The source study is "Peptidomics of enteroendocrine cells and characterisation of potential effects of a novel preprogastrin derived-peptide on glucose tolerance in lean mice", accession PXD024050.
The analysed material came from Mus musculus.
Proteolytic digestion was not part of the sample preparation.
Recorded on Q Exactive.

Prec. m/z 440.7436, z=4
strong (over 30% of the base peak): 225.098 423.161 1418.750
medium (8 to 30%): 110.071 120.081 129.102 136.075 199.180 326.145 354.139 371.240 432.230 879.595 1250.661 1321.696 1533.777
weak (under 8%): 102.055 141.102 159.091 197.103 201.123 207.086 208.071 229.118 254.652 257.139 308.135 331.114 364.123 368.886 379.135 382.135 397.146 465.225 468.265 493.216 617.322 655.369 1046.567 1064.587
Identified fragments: {"1418.750": "y11", "1321.696": "y10", "1250.661": "y9", "120.081": "imm F", "1533.777": "y12", "199.180": "a2", "617.322": "y9-NH3 2+", "159.091": "imm W", "1064.587": "y8", "1046.567": "y8-H2O", "201.123": "internal-LD-CO", "229.118": "internal-LD", "102.055": "imm E"}
Putative peptide: LLDPAWEKQQRKTF
Confidence: 90%
Competing matches: none close
PTMs: none | Chemical formula: C81H126N22O22 | Share of listed intensity explained: 43% | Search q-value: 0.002 | Observed mass: 1758.945 Da | Stretches of unproven order: E7-F14